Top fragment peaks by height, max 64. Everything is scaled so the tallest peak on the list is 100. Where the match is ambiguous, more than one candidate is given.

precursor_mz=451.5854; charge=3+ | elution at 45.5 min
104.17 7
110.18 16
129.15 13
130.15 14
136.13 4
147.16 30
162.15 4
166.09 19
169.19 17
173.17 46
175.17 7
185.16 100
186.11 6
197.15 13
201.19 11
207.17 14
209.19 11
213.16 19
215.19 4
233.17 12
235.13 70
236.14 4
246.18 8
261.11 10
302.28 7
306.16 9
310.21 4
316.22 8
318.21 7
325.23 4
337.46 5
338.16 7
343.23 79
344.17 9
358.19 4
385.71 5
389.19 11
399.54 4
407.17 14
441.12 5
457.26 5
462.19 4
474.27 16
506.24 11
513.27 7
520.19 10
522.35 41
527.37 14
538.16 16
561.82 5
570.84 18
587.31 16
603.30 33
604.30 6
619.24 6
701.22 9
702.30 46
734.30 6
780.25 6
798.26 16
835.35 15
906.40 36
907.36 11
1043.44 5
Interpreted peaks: {"y1": 147.16, "y2": 246.18, "y3": 343.23, "y4": 506.24, "y5": 603.30, "y5++": 302.28, "y6": 734.30, "y7": 835.35, "y8": 906.40, "y9": 1043.44, "y9++": 522.35, "y10++": 570.84, "b2": 213.16, "b6": 619.24, "y1-H2O": 129.15, "y1-NH3": 130.15, "y3-H2O": 325.23, "y9-H2O++": 513.27, "y10-H2O++": 561.82, "a2": 185.16, "M immonium": 104.17, "H immonium": 110.18, "Y immonium": 136.13, "y5 13C": 604.30, "y8 13C": 907.36}
Sequence: LVPHATMPYPVK (99%)
PTMs: none
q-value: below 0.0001

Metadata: The biological material was derived from Salmonella phage SPN3US. Sample details: material: cells; medium: M9CA medium with glucose. Protease: trypsin. Spectra were acquired on Orbitrap Fusion Lumos. The fragment scans are low resolution (about ±0.5 m/z).